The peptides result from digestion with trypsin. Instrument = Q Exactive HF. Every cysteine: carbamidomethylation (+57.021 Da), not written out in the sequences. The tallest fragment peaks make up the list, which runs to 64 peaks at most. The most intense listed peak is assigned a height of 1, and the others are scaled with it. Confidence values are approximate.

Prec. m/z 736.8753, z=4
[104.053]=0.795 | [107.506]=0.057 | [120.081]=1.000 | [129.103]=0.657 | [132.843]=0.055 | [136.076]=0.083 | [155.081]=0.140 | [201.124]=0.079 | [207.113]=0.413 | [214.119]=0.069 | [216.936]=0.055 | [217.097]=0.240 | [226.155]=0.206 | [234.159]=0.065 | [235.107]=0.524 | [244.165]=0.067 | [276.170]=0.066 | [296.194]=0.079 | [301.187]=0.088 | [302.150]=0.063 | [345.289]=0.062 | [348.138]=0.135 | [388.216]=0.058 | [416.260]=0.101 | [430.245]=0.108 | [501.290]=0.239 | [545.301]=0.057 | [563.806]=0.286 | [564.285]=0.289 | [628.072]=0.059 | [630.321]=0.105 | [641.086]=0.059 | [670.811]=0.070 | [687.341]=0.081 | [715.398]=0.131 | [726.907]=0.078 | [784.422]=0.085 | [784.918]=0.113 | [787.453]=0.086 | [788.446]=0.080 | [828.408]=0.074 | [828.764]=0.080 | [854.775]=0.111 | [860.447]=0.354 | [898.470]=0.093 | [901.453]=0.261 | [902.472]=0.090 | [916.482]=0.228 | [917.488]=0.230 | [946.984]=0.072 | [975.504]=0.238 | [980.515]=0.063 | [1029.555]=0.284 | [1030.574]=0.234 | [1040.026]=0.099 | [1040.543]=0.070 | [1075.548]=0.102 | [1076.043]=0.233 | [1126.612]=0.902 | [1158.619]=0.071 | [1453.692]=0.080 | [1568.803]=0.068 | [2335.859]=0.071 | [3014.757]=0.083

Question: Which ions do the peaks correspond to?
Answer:
m/z 244.165: y2
m/z 301.187: y3
m/z 388.216: y4
m/z 715.398: y7
m/z 901.453: y9
m/z 1029.555: y10
m/z 1126.612: y11
m/z 563.806: y11++
m/z 726.907: y14++
m/z 784.422: y15++
m/z 898.470: y17++
m/z 946.984: y18++
m/z 975.504: y19++
m/z 1040.026: y20++
m/z 1075.548: y21++
m/z 860.447: y25+++
m/z 235.107: b2
m/z 129.103: y1-H2O
m/z 226.155: y2-H2O
m/z 217.097: b2-H2O
m/z 348.138: b3-H2O
m/z 207.113: a2
m/z 155.081: int. PG
m/z 201.124: int. IS
m/z 214.119: int. VN
m/z 276.170: int. FK
m/z 302.150: int. PGF
m/z 430.245: int. PGFK
m/z 630.321: int. PGFKAE
m/z 104.053: imm. M
m/z 120.081: imm. F
m/z 784.918: y15++ M+1
m/z 1076.043: y21++ M+1

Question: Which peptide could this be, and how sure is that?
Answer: FSMPGFKAEGPEVDVNLPKADVDISGPK, high